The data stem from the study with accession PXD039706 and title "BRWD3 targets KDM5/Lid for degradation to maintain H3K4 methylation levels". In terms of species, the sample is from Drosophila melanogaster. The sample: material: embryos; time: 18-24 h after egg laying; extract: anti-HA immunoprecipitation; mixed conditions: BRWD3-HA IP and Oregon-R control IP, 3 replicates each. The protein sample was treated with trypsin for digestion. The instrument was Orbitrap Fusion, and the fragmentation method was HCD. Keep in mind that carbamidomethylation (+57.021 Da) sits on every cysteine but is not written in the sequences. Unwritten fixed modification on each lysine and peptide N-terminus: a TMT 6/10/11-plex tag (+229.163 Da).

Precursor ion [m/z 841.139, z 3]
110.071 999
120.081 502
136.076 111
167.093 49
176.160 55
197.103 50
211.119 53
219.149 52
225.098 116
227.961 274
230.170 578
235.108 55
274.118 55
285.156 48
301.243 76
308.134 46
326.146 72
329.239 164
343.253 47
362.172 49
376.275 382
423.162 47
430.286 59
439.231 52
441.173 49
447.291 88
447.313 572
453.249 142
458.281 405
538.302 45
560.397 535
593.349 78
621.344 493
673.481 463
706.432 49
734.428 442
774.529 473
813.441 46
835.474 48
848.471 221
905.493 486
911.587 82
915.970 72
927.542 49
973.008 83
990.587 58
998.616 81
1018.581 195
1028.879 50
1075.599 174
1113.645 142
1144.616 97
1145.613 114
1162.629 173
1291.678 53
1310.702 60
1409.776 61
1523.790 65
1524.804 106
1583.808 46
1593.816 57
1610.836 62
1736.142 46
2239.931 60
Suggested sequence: VEYINGLGSFVDSHTLLAK, probability 0.99
Modifications: only the fixed ones
Chemical formula: C110[13C]8H187N25[15N]2O33
Monoisotopic mass: 2520.3994 Da
Share of listed intensity explained: 87%
Cleavages seen: 17 of 18
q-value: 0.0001
Neutral mass: 2520.395 Da
Peak assignments:
* 110.071 = H immonium
* 120.081 = F immonium
* 136.076 = Y immonium
* 197.103 = int SH-CO
* 225.098 = int SH
* 230.170 = cleaved tag
* 235.108 = int SF
* 285.156 = int ING
* 301.243 = a1
* 308.134 = int SHT-H2O
* 326.146 = int SHT
* 329.239 = b1
* 362.172 = int FVD
* 376.275 = y1
* 430.286 = a2
* 439.231 = int SHTL
* 441.173 = int DSHT
* 447.291 = y6-H2O^2+
* 447.313 = y2
* 458.281 = b2
* 560.397 = y3
* 593.349 = a3
* 621.344 = b3
* 673.481 = y4
* 706.432 = a4
* 734.428 = b4
* 774.529 = y5
* 848.471 = b5
* 905.493 = b6
* 911.587 = y6
* 915.970 = b15-H2O^2+
* 990.587 = a7
* 998.616 = y7
* 1018.581 = b7
* 1075.599 = b8
* 1113.645 = y8
* 1144.616 = b9-H2O
* 1145.613 = b9-NH3
* 1162.629 = b9
* 1291.678 = b10-H2O
* 1523.790 = b12
* 1524.804 = b12 isotope
* 1610.836 = b13